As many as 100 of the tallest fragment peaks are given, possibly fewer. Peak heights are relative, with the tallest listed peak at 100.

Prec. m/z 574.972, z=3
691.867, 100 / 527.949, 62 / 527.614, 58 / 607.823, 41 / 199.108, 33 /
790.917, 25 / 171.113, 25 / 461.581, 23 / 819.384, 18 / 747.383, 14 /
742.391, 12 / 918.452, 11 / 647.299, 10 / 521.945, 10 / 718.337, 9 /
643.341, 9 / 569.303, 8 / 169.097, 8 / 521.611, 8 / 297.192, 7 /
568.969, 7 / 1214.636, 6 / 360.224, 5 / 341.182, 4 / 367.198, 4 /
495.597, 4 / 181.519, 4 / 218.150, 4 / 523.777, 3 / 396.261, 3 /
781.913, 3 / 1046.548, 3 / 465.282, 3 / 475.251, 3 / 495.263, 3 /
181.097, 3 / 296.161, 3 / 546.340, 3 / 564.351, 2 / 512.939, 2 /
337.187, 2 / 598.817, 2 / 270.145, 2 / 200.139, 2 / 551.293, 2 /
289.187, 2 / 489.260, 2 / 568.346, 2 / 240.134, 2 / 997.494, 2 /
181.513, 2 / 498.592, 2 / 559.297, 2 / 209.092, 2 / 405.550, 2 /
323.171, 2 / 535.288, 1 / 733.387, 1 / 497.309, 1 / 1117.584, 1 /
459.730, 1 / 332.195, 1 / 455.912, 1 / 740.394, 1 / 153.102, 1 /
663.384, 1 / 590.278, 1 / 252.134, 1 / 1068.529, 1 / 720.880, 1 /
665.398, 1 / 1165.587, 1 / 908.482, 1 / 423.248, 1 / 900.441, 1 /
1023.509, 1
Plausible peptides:
  AAPTPAPAKVTAGDDAAAK | confident, 99%
PTMs: none; Molecular formula: C74H123N21O26; Theoretical neutral mass: 1721.8948 Da; Explained intensity: 86%; Bond coverage: 17 of 18; From protein: Uncharacterized protein (CHLRE_17g735350v5, A0A2K3CRC2); Protein's organism: Chlamydomonas reinhardtii; Residues the ladder does not order: A18-K19
Explained peaks:
internal AP: 169.097
internal PT-CO: 171.113
internal PT-H2O: 181.097
internal PT: 199.108
y2-H2O: 200.139
y2: 218.150
b3: 240.134
internal APT-H2O: 252.134
internal APT: 270.145
y3: 289.187
internal PTP: 296.161
internal PAK: 297.192
b4-H2O: 323.171
internal PAPA: 337.187
b4: 341.182
y4: 360.224
internal APTP: 367.198
internal PAKV: 396.261
y10^2: 459.730
internal PAPAK: 465.282
y5: 475.251
y16^3: 495.263
y16^3+i: 495.597
internal PAKVT: 497.309
y11^2: 523.777
y17^3: 527.614
y17^3+i: 527.949
internal PTPAPA: 535.288
y18^3: 551.293
y12^2: 559.297
internal PAPAKV: 564.351
internal PAKVTA: 568.346
precursor-H2O^3: 568.969
precursor-H2O^3+i: 569.303
y6: 590.278
y13-H2O^2: 598.817
y13^2: 607.823
y14^2: 643.341
y7: 647.299
y15^2: 691.867
y8: 718.337
y16-H2O^2: 733.387
y16^2: 742.391
y17-H2O^2: 781.913
y17^2: 790.917
y9: 819.384
y10-H2O: 900.441
y10: 918.452
y11: 1046.548
y12: 1117.584
y13: 1214.636

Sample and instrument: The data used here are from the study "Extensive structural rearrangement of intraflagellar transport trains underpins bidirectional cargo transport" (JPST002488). Sample organism: Chlamydomonas reinhardtii. Protease: trypsin. These spectra were measured on Orbitrap Eclipse.